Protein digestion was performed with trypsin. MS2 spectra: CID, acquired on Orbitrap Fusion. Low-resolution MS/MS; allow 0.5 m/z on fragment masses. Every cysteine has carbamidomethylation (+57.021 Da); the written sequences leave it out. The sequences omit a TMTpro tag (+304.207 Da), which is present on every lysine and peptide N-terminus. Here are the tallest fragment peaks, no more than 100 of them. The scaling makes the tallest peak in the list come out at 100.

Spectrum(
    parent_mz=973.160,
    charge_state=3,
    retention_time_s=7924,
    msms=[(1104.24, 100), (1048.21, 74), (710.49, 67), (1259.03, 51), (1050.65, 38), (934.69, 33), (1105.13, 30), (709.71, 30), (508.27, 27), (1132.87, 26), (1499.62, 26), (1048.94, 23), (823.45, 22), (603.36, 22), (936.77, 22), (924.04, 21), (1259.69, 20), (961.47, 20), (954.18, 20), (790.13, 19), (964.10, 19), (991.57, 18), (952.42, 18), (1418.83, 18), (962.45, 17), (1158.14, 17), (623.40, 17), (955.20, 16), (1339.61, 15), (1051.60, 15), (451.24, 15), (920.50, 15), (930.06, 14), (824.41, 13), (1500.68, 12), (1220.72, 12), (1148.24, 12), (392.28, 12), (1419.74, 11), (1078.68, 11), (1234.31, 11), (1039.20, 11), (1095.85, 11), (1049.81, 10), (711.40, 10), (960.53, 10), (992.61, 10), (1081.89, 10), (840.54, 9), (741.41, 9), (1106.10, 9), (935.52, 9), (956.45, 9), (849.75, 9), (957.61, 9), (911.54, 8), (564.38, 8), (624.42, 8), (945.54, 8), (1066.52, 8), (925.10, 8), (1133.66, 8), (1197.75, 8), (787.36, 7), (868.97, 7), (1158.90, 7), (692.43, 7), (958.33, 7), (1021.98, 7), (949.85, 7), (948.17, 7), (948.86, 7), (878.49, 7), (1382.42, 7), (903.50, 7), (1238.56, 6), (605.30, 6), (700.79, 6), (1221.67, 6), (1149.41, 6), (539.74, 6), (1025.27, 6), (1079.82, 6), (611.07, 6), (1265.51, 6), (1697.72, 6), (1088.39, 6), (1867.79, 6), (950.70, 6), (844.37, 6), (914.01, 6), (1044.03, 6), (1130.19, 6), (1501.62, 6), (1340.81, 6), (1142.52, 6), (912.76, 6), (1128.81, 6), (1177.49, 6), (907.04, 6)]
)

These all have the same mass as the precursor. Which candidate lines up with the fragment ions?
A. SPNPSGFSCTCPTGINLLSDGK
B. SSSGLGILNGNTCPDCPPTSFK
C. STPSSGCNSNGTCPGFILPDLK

A, that is, SPNPSGFSCTCPTGINLLSDGK. Count of matched b and y ions: 29 for A, 6 for B and 7 for C.

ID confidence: 0.99
Peaks accounted for:
- y1+, 451.24
- y2+, 508.27
- y3+, 623.40
- y4+, 710.49
- y5+, 823.45
- y7+, 1050.65
- y9+, 1220.72
- y9++, 611.07
- y11+, 1418.83
- y12++, 790.13
- y14++, 920.50
- y15++, 964.10
- y17++, 1066.52
- y19++, 1158.14
- b1+, 392.28
- b3+, 603.36
- b5+, 787.36
- b6+, 844.37
- b7+, 991.57
- b8+, 1078.68
- b9+, 1238.56
- b10+, 1339.61
- b11+, 1499.62
- b13+, 1697.72
- b13++, 849.75
- b15+, 1867.79
- b15++, 934.69
- b17++, 1048.21
- b18++, 1104.24
- b19++, 1148.24
- b21++, 1234.31
- y3-H2O+, 605.30
- y4-H2O+, 692.43
- y14-H2O++, 911.54
- b11-H2O++, 741.41
- b14-H2O++, 868.97
- b17-H2O++, 1039.20
- y13++ or b13-H2O++, 840.54
- y3+ iso1, 624.42
- y4+ iso1, 711.40
- y5+ iso1, 824.41
- b7+ iso1, 992.61
- y7+ iso1, 1051.60
- b8+ iso1, 1079.82
- b10+ iso1, 1340.81
- y11+ iso1, 1419.74
- b11+ iso1, 1500.68